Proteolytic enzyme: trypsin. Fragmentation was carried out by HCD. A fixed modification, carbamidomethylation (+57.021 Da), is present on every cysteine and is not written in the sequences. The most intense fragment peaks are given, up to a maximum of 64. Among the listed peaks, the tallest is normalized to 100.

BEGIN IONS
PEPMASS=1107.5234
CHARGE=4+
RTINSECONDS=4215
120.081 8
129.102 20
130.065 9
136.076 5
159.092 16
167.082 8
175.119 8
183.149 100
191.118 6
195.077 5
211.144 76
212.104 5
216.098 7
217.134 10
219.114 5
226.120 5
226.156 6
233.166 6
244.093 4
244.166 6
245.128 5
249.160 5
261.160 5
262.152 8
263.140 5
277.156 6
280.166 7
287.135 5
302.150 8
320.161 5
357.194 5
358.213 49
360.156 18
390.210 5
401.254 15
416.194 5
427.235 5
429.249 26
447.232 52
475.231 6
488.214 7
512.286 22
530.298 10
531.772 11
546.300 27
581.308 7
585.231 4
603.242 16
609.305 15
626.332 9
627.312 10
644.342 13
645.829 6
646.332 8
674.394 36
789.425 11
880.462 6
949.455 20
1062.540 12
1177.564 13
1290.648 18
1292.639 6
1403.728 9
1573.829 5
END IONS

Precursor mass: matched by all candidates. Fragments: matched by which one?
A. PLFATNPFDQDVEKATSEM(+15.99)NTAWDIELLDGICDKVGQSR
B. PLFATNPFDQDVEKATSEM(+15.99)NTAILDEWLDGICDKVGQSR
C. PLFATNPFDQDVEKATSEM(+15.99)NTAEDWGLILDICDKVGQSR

C, PLFATNPFDQDVEKATSEM(+15.99)NTAEDWGLILDICDKVGQSR.

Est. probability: 99%
Labelled peaks:
immonium F: 120.081
immonium W: 159.092
y1: 175.119
a2: 183.149
internal-FA-CO: 191.118
b2: 211.144
internal-NP: 212.104
internal-TN: 216.098
internal-FA: 219.114
internal-LF-CO: 233.166
internal-DQ: 244.093
y2-NH3: 245.128
internal-LF: 261.160
y2: 262.152
internal-ATN: 287.135
internal-FAT-H2O: 302.150
internal-FAT: 320.161
internal-WGL: 357.194
b3: 358.213
internal-PFD: 360.156
y3: 390.210
a4: 401.254
b4: 429.249
y4: 447.232
y8^2: 475.231
internal-PFDQ: 488.214
b5-H2O: 512.286
b5: 530.298
y9^2: 531.772
y5: 546.300
internal-PFDQD: 603.242
b6-H2O: 626.332
b6-NH3: 627.312
b6: 644.342
y11^2: 645.829
y11^2 M+1: 646.332
y6: 674.394
y7: 789.425
y15^2: 880.462
y8: 949.455
y9: 1062.540
y10: 1177.564
y11: 1290.648
y12: 1403.728
y14: 1573.829